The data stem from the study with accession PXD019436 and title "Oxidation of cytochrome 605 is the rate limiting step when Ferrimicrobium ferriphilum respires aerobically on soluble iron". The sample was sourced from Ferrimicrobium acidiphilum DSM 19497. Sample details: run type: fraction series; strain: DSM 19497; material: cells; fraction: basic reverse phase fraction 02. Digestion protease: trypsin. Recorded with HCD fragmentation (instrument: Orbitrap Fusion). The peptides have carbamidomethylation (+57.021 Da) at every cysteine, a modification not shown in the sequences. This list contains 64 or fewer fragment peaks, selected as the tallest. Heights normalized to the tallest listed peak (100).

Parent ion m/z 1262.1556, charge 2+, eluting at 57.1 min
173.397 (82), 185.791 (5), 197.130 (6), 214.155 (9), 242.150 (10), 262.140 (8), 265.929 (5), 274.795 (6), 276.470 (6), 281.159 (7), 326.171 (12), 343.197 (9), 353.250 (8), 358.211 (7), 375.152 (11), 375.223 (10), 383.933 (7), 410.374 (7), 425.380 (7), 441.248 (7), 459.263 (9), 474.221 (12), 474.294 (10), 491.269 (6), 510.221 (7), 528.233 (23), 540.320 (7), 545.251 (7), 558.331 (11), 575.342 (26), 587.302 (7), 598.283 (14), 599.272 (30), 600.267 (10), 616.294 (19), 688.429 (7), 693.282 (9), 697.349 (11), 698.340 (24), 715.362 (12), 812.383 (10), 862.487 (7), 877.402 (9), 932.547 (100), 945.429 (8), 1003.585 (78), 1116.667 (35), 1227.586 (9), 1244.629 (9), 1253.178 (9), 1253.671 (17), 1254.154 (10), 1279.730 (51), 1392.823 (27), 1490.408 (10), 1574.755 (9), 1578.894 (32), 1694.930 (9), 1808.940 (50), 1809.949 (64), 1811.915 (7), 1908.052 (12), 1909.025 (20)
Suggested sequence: QITSDAVN[Deamidated]DWLYIAPFITVIDK, 90%
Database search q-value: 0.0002 | Source protein: Heme-binding protein A (hbpA, A0A0D8FTQ9) | Species: Ferrimicrobium acidiphilum | Precursor neutral mass: 2522.297 Da | Order taken from the database: Q1-I2, S4-D5, N8-D9, P15-F16, D21-K22
What each peak is: 214.16 = a2; 242.15 = b2; 262.14 = y2; 326.17 = b3-NH3; 343.20 = b3; 358.21 = int. PFI; 375.15 = int. TSDA; 375.22 = y3; 459.26 = int. PFIT; 474.29 = y4; 528.23 = b5-NH3; 545.25 = b5; 558.33 = int. PFITV; 575.34 = y5; 598.28 = b6-H2O; 599.27 = b6-NH3; 616.29 = b6; 688.43 = y6; 697.35 = b7-H2O; 698.34 = b7-NH3; 715.36 = b7; 812.38 = b8-H2O; 932.55 = y8; 945.43 = b9; 1003.59 = y9; 1116.67 = y10; 1279.73 = y11; 1392.82 = y12; 1574.76 = b14-NH3; 1578.89 = y13; 1808.94 = y15; 1809.95 = y15 13C